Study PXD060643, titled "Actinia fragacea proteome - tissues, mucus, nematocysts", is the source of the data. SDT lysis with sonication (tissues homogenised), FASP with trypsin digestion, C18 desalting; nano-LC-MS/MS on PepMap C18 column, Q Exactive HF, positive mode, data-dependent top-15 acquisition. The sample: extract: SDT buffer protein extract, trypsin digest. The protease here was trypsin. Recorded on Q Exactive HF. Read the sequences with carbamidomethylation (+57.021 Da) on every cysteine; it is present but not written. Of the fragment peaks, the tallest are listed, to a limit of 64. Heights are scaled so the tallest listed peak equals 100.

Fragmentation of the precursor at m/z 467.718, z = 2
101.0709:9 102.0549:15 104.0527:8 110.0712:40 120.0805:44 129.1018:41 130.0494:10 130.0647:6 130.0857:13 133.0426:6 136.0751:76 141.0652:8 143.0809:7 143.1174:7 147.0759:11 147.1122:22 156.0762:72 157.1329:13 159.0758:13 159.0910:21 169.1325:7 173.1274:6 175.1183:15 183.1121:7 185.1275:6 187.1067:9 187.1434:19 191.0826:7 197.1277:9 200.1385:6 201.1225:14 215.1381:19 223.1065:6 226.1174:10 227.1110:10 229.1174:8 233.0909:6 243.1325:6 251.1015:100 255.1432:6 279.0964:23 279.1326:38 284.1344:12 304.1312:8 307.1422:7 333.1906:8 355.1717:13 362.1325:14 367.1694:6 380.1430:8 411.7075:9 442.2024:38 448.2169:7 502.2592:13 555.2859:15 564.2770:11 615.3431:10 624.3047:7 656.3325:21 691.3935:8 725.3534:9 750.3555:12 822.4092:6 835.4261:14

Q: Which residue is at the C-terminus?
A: Histidine [H].

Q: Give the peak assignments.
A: 251.1015 a2; 136.0751 imm Y; 156.0762 y1; 110.0712 imm H; 442.2024 y5; 279.0964 b2; 656.3325 y7; 215.1381 int(TL); 187.1434 int(TL-CO); 555.2859 y6; 362.1325 b3-H2O; 201.1225 int(LS); 355.1717 y4; 159.0758 int(SA); 284.1344 y3; 227.1110 y2; 197.1277 int(TL-H2O); 141.0652 int(SA-H2O); 380.1430 b3; 183.1121 int(LS-H2O); 173.1274 int(LS-CO)

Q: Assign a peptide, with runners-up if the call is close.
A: DYTLSAGAH
Match confidence: very high, 99%